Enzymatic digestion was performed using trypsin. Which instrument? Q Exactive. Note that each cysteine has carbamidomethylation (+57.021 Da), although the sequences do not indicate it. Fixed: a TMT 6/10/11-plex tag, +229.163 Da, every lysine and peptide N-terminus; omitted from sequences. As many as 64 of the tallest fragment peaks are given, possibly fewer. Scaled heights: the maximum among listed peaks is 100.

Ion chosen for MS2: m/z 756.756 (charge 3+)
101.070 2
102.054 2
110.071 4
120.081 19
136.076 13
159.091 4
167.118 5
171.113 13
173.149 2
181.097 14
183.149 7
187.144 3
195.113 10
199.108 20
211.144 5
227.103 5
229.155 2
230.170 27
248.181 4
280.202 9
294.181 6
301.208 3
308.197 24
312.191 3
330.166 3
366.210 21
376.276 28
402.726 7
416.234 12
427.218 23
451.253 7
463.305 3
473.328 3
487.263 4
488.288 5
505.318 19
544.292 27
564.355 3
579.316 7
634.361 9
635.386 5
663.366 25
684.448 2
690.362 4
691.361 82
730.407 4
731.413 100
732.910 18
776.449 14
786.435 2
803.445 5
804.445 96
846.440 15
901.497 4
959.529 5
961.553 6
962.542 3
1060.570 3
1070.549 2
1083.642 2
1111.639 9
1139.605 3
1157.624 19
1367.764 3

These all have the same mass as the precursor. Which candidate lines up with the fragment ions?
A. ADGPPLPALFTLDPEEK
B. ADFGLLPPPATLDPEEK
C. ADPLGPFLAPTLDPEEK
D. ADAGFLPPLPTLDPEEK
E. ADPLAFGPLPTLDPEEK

D, sequence ADAGFLPPLPTLDPEEK. b and y ions with a match: 10 for A, 11 for B, 13 for C, 19 for D and 16 for E.

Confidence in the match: secure, 99%
Marked peaks:
y1: 376.276
y2: 505.318
y3: 634.361
y4: 731.413
y4++: 366.210
y5: 846.440
y6: 959.529
y7: 1060.570
y8: 1157.624
y8++: 579.316
y10: 1367.764
y11++: 732.910
b1: 301.208
b2: 416.234
b4: 544.292
b5: 691.361
b6: 804.445
b7: 901.497
b9: 1111.639
y2-NH3: 488.288
y8-H2O: 1139.605
b6-H2O: 786.435
a5: 663.366
a6: 776.449
a9: 1083.642
internal-PP-CO: 167.118
internal-PT-CO: 171.113
internal-PT-H2O: 181.097
internal-LP-CO: 183.149
internal-PP: 195.113
internal-PT: 199.108
internal-LP: 211.144
internal-PE: 227.103
internal-LPT-H2O: 294.181
internal-LPP: 308.197
internal-LPT: 312.191
internal-TLD: 330.166
internal-PTLD: 427.218
imm E: 102.054
imm F: 120.081
cleaved tag: 230.170